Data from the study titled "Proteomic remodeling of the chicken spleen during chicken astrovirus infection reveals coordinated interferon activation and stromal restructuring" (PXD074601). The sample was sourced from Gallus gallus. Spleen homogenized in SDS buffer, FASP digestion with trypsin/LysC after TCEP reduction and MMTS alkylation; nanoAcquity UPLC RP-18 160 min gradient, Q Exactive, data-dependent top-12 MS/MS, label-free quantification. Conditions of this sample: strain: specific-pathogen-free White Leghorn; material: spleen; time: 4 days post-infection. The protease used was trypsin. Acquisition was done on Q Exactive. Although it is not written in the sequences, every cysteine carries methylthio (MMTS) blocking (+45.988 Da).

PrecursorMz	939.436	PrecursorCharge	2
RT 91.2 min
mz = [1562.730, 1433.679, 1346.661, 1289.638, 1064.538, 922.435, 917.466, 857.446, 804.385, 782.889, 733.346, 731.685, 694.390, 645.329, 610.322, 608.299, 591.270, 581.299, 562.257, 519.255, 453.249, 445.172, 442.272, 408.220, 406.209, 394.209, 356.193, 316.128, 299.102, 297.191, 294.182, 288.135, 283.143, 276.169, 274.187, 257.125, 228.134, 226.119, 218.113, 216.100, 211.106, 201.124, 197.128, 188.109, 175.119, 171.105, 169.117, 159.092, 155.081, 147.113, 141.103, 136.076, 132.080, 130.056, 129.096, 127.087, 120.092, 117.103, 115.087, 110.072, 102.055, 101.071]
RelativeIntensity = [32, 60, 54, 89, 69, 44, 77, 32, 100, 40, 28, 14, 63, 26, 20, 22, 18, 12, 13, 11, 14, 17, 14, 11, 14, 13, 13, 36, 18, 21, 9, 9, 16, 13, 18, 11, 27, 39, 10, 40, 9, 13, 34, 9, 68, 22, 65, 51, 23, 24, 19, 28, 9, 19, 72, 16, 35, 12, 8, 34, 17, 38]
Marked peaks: 804.39 (y7), 1289.64 (y11), 917.47 (y8), 1064.54 (y9), 175.12 (y1), 1433.68 (y13), 1346.66 (y12), 159.09 (imm(W)), 226.12 (internal PQ), 101.07 (imm(Q)), 316.13 (b2), 1562.73 (y14), 733.35 (y6), 645.33 (y11 2+), 155.08 (internal GP), 274.19 (y2), 102.06 (imm(E)), 445.17 (b3), 127.09 (internal GP-CO), 288.14 (a2)
Proposed peptide: WEESGPQFIANSEEVR
Confidence in the match: 99%
Close rivals: -
Modifications: none | Formula: C82H120N22O29 | Calculated monoisotopic mass: 1876.8592 Da | Intensity explained: 48% | Cleavages seen: 10 of 15 | Protein match: Mitotic spindle assembly checkpoint protein MAD2A (MAD2L1, A0A1L1RLV7) | Residues: 168-183 | Protein's organism: Gallus gallus